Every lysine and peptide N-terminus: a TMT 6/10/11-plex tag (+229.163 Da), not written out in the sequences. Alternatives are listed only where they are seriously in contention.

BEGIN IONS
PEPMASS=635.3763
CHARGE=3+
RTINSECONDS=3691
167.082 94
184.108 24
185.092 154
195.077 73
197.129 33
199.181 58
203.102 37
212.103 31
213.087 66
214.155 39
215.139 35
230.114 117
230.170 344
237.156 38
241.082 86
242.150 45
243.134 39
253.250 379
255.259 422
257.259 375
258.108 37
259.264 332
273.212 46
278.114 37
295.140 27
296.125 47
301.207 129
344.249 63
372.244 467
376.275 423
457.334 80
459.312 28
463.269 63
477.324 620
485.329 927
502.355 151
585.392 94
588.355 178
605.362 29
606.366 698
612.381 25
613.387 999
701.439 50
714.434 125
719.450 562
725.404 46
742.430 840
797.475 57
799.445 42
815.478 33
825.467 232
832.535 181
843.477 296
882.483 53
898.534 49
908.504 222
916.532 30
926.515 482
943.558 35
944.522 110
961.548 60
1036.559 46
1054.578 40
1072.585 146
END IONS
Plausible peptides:
1. AALQETTQLIETK: 99%
Mods: only the fixed ones
Chemical formula: C78[13C]8H148N18[15N]2O27
Theoretical neutral mass: 1903.1032 Da
Error: +2.0 ppm
Share of listed intensity explained: 75%
Cleavages seen: 12 of 12
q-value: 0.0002
Protein: Serine protease eda2 (KIW84_042964, A0A9D4XE43)
Species: Pisum sativum
Order taken from the database: none
Marked peaks: [(185.092, "int TT-H2O"), (203.102, "int TT"), (212.103, "int TQ-H2O"), (214.155, "int LQ-CO"), (215.139, "int IE-CO"), (230.114, "int TQ"), (230.170, "whole tag"), (242.150, "int LQ"), (243.134, "int IE"), (258.108, "int QE"), (273.212, "a1"), (301.207, "b1"), (344.249, "a2"), (372.244, "b2"), (376.275, "y1"), (457.334, "a3"), (459.312, "y2-H2O"), (477.324, "y2"), (485.329, "b3"), (585.392, "a4"), (588.355, "y3-H2O"), (606.366, "y3"), (613.387, "b4"), (701.439, "y4-H2O"), (714.434, "a5"), (719.450, "y4"), (725.404, "b5-NH3"), (742.430, "b5"), (815.478, "a6"), (825.467, "b6-H2O"), (832.535, "y5"), (843.477, "b6"), (916.532, "a7"), (926.515, "b7-H2O"), (943.558, "y6-NH3"), (944.522, "b7"), (1054.578, "b8-H2O"), (1072.585, "b8")]

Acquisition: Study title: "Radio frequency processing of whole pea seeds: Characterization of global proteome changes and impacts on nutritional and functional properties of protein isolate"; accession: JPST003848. This one is from Lathyrus oleraceus subsp. oleraceus. Conditions of this sample: material: seed protein isolate. Digestion was done with trypsin. Tandem mass spectra were obtained on Q Exactive.